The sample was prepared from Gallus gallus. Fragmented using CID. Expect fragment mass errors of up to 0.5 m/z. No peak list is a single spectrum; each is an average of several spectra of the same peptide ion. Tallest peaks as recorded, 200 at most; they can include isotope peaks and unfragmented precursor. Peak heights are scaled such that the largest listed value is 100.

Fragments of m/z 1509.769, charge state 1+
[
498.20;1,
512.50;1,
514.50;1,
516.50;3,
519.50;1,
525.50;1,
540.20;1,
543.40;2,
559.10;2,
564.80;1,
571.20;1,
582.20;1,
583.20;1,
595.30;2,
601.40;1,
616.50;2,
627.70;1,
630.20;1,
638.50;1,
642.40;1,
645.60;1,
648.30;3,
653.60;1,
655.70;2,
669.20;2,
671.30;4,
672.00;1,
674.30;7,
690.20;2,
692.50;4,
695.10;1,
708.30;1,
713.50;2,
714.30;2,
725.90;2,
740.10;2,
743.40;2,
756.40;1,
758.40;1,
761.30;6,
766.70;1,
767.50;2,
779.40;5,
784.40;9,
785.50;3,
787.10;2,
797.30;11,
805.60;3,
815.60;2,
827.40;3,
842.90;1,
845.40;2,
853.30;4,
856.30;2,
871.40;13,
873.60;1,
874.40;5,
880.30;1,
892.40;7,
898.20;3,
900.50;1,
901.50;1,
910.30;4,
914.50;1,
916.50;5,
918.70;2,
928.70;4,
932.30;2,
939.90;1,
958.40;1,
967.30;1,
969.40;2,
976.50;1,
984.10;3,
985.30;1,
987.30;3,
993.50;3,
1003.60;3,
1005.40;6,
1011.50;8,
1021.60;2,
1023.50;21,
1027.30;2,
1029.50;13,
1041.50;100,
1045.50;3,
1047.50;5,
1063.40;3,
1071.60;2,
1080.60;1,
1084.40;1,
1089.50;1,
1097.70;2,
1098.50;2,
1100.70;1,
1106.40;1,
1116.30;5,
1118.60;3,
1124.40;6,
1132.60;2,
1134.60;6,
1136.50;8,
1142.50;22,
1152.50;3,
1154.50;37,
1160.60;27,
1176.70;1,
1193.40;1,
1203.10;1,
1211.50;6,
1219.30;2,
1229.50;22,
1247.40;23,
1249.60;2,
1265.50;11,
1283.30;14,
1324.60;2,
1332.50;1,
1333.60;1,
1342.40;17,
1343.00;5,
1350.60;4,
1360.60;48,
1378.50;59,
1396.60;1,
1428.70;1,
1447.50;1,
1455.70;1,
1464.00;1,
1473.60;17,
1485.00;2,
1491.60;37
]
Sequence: ILELPFASGTMSML (near certain, 99%)
Modifications: none
Formula: C68H112N14O20S2
Calculated monoisotopic mass: 1508.7619 Da
Intensity explained: 58%
From protein: Ovalbumin (SERPINB14, P01012)
Residues: 230-243
Order not fixed by the main ion series: I1-E3, P5-F6, G9-T10, S12-M13
Assignments: 797.30 (y8+), 1041.50 (y10+ +PF), 1154.50 (y11+ +L), 784.40 (b7+), 871.40 (b8+ +S), 1029.50 (b10+ +GT), 1160.60 (b11+ +M), 1378.50 (b13+ +SM), 1023.50 (y10-H2O+), 1265.50 (y12-H2O+), 1011.50 (b10-H2O+), 1142.50 (b11-H2O+), 1229.50 (b12-H2O+), 1360.60 (b13-H2O+), 1491.60 (parent-H2O+), 785.50 (b7+ M+1)